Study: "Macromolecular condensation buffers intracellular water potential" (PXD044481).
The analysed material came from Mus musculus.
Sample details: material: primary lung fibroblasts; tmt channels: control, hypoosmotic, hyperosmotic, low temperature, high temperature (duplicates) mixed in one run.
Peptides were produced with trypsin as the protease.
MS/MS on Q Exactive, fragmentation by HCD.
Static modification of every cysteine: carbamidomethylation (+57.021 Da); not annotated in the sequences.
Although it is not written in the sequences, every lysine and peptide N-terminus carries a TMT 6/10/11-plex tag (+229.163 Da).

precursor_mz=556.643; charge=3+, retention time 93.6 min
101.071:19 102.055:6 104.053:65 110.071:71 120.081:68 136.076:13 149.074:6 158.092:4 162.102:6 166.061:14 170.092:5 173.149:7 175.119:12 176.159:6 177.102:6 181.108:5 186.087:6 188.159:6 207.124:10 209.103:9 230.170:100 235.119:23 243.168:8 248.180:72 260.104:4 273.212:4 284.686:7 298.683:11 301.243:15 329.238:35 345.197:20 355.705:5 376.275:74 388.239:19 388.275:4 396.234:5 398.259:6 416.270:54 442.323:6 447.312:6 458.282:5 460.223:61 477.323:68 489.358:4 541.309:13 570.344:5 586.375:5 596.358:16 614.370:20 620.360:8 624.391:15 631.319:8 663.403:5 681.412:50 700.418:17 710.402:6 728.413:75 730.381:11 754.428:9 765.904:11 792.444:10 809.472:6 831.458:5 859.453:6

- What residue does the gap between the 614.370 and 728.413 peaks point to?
  They sit 114.043 apart, and that matches asparagine (N) (residue mass 114.043).

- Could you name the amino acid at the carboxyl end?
  Lysine, symbol K.

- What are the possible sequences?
    VSPTNMQGFTK (prob. 99%)

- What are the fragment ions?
  376.275  y1
477.323  y2
624.391  y3
681.412  y4
809.472  y5
329.238  b1
416.270  b2
614.370  b4
728.413  b5
859.453  b6
663.403  y4-H2O
792.444  y5-NH3
396.234  y5-H2O^2
398.259  b2-H2O
596.358  b4-H2O
710.402  b5-H2O
301.243  a1
388.275  a2
586.375  a4
700.418  a5
831.458  a6
158.092  internal-QG-CO
186.087  internal-QG
260.104  internal-MQ
101.071  imm(Q)
104.053  imm(M)
120.081  imm(F)
230.170  whole tag

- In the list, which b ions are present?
  b1, b2, b4, b5 and b6.

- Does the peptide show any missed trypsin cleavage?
  Missed sites: 0.

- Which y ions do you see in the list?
  y1, y2, y3, y4 and y5.